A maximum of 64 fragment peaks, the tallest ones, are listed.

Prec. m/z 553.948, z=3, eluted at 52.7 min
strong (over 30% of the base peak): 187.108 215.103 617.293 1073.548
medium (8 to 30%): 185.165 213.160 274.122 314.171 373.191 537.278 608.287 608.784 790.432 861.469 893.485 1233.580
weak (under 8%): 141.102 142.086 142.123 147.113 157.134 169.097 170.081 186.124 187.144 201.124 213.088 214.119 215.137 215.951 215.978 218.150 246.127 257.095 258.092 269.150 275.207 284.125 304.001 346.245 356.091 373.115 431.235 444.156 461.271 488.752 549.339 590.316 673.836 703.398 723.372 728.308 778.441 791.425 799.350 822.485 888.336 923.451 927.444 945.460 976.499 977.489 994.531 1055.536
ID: DVVIC[+57.0215]PDASLEDAKK, firm
Modifications: carbamidomethylation on C5
Molecular formula: C70H118N18O26S
Monoisotopic mass: 1658.8185 Da
Matched intensity: 80%
Backbone bonds with an ion: 13 of 14
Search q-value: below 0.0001
From protein: Parkinson disease protein 7 homolog (PARK7, Q5E946)
Protein positions: 49-63
Observed mass: 1658.822 Da
Stretches of unproven order: D1-V2
Fragment annotation:
m/z 187.11: a2
m/z 1073.55: y10
m/z 617.29: y11^2
m/z 215.10: b2
m/z 537.28: y10^2
m/z 185.17: internal VI-CO
m/z 274.12: internal IC[+57.0215]
m/z 608.78: y11-NH3^2
m/z 314.17: b3
m/z 373.19: internal VIC[+57.0215]
m/z 608.29: y11-H2O^2
m/z 790.43: y7
m/z 861.47: y8
m/z 213.16: internal VI
m/z 1233.58: y11
m/z 976.50: y9
m/z 723.37: y13^2
m/z 147.11: y1
m/z 346.25: y3
m/z 673.84: y12^2
m/z 246.13: internal IC[+57.0215]-CO
m/z 590.32: y5
m/z 703.40: y6
m/z 213.09: internal PD
m/z 373.12: internal C[+57.0215]PD
m/z 461.27: y4
m/z 1055.54: y10-H2O
m/z 444.16: internal C[+57.0215]PDA
m/z 258.09: internal C[+57.0215]P
m/z 488.75: y9^2
m/z 275.21: y2
m/z 284.13: internal PDA
m/z 431.24: y8^2
m/z 201.12: internal SL

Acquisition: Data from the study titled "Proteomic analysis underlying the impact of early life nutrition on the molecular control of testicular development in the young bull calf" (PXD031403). Taxonomy: Bos taurus. Experimental condition: material: testes parenchyma. Protein digestion was performed with trypsin. The fragmentation method was HCD, and the measurements were made on Q Exactive.